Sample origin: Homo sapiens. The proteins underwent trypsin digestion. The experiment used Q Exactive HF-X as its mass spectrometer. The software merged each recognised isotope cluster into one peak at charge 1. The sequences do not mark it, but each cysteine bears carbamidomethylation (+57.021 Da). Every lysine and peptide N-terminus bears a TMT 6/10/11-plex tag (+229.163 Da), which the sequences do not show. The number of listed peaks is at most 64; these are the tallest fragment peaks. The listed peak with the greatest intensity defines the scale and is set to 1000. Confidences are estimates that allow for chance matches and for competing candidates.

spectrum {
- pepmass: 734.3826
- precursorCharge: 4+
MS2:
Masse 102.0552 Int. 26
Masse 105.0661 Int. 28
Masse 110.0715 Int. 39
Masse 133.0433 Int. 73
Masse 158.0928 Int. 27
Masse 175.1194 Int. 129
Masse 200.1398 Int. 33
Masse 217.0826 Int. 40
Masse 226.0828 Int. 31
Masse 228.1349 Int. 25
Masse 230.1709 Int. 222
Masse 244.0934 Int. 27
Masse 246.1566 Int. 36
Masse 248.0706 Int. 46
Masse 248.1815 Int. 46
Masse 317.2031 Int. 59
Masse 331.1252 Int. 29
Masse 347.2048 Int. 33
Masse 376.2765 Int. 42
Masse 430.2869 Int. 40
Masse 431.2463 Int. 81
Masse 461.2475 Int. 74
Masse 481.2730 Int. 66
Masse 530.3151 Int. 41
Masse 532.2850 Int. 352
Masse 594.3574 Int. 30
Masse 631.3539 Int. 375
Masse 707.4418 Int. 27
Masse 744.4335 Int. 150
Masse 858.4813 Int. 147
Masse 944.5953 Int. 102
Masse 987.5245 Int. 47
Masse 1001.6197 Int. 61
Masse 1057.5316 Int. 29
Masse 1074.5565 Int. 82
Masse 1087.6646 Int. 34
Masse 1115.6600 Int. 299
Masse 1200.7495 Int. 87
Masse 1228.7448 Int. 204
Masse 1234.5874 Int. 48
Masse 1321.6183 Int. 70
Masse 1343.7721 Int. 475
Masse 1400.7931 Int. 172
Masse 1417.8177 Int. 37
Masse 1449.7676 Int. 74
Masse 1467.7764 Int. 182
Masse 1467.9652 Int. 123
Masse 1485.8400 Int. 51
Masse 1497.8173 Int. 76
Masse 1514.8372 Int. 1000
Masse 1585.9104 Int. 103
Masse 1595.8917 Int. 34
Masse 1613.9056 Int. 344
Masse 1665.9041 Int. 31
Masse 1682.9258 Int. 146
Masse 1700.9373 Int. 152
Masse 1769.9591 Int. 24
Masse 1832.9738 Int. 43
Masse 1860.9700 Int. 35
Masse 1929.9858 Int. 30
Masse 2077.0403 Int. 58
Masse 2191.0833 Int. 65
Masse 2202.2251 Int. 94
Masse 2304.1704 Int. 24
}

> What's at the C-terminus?
Arginine, symbol R.

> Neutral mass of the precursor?
2933.501 Da, which is the difference m/z − 1.00728 multiplied by 4.

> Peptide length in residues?
A total of 24 residues.

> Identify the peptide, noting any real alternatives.
SNVGKGNIDGNVSCSENLVANTAR
Chance of being right: 0.99

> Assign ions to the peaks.
1514.84 b11
1343.77 b9
631.35 y6
532.29 y5
1613.91 b12
1115.66 b7
230.17 intact tag
1228.74 b8
1400.79 b10
1700.94 b13
744.43 y7
858.48 y8
1682.93 b13-H2O
175.12 y1
1585.91 a12
944.60 b5
1200.75 a8
1074.56 y10
431.25 b2
1497.82 b11-NH3
461.25 y4
133.04 immonium C(cam)
1321.62 y12
2191.08 b17
1001.62 b6
317.20 b1
2077.04 b16
1234.59 y11
987.52 y9
248.07 int(SC)
1832.97 a14
530.32 b3
217.08 int(SE)
246.16 y2
1860.97 b14
1595.89 b12-H2O
1087.66 a7
347.20 y3
200.14 int(NI-CO)
226.08 int(EN-H2O)
1929.99 b15-H2O
331.13 int(SEN)
1057.53 y10-NH3
244.09 int(EN)
158.09 y1-NH3
102.06 immonium E
228.13 int(NI)
2304.17 b18

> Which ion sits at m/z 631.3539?
m/z 631.3539 is y6: the last 6 residues (VANTAR), charge 1+.

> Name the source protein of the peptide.
PHD finger protein 3 (PHF3, Q92576), residues 1618 to 1641.

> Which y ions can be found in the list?
y1, y2, y3, y4, y5, y6, y7, y8, y9, y10, y11 and y12.